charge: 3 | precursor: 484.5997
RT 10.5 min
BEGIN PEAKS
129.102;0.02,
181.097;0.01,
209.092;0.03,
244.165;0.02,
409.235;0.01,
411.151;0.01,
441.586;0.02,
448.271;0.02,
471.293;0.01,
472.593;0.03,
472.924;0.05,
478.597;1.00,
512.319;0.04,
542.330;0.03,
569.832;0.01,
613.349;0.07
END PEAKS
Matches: {"EPSDKPQKAVQPK": "99%"}
Chemical formula: C63H106N18O21 | Calculated monoisotopic mass: 1450.7780 Da | Intensity explained: 94% | Order taken from the database: P6-K8, V10-Q11, P12-K13
Marked peaks: y1-H2O 129.102, b2-H2O 209.092, y2 244.165, y11+++ 409.235, b4-H2O 411.151, y12+++ 441.586, y8++ 448.271, y4 471.293, parent-H2O+++ 478.597, y9++ 512.319, y5 542.330, y10++ 569.832, y11++ 613.349

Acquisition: Conditions of this sample: run type: standard. Fragmentation technique: HCD. The sample consists of synthetic peptides.